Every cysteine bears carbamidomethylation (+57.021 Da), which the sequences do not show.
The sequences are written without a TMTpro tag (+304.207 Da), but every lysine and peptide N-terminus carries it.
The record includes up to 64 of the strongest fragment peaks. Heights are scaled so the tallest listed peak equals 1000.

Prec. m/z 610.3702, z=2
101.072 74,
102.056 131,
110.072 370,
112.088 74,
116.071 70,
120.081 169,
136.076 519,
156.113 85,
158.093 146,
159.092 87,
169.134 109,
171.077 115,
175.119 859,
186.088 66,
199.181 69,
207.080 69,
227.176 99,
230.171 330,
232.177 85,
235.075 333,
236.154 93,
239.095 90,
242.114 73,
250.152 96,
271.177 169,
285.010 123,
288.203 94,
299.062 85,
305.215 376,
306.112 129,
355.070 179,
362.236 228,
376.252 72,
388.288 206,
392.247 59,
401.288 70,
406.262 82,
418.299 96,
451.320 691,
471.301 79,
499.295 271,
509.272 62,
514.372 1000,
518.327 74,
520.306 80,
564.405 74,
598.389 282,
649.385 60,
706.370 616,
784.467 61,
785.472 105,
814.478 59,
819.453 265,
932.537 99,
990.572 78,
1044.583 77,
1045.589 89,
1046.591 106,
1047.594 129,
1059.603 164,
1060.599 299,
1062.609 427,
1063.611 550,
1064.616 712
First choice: TNADLLIR [secure]
Formula: C47[13C]7H95N13[15N]2O16
Error: +0.1 ppm
Explained intensity: 31%
Cleavages seen: 6 of 7
Order not fixed by the main ion series: A3-D4
Annotation:
R-NH3 immonium 112.088
y1-NH3 158.093
y1 175.119
y2-NH3 271.177
y2 288.203
whole tag 305.215
y3 401.288
b1 406.262
y4 514.372
b2 520.306
b4 706.370
y7 814.478
b5 819.453
b6 932.537

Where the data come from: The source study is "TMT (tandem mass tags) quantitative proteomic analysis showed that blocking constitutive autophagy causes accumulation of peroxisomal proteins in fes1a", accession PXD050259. Biological source: Arabidopsis thaliana. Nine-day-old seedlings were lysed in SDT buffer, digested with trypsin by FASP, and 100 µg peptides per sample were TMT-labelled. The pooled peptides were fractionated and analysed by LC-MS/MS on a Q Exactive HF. The sample: material: seedlings; medium: MS solid medium. Digestion was done with trypsin. These are HCD spectra acquired on Q Exactive HF.